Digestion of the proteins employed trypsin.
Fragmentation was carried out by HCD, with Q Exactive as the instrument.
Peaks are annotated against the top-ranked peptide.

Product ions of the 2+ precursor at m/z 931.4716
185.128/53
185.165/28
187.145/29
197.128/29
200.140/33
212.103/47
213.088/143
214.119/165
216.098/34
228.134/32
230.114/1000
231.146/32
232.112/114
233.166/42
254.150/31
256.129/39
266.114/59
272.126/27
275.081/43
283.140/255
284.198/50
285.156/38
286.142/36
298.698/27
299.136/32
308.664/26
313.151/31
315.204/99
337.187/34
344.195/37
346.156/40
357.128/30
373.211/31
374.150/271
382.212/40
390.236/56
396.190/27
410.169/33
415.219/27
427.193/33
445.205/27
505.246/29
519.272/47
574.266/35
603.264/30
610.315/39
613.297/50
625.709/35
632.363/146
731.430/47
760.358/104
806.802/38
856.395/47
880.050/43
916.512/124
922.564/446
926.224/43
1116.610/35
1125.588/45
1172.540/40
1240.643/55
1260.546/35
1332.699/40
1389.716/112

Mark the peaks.
- y4, 390.236
- y5 +E, 519.272
- y6 +L, 632.363
- y7 +V, 731.430
- y9 +NA, 916.512
- y13, 1332.699
- y14 +G, 1389.716
- b2 +VN, 214.119
- b3 +C[Carbamidomethyl], 374.150
- y2-H2O, 200.140
- y4-NH3, 373.211
- b3-NH3, 357.128
- a3, 346.156
- int AVL, 284.198
- int NAV, 285.156
- int LETA, 415.219

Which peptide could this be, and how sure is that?
1. VNC[Carbamidomethyl]VGTDSINAVLETAAK, 99%

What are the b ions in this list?
b2 and b3.

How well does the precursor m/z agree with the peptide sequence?
m/z (calc) = 931.4698; error = +1.9 ppm.

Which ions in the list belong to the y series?
y4, y5, y6, y7, y9, y13 and y14.

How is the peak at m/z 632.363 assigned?
Peak m/z 632.363 -> y6: the last 6 residues (LETAAK), charge 1+.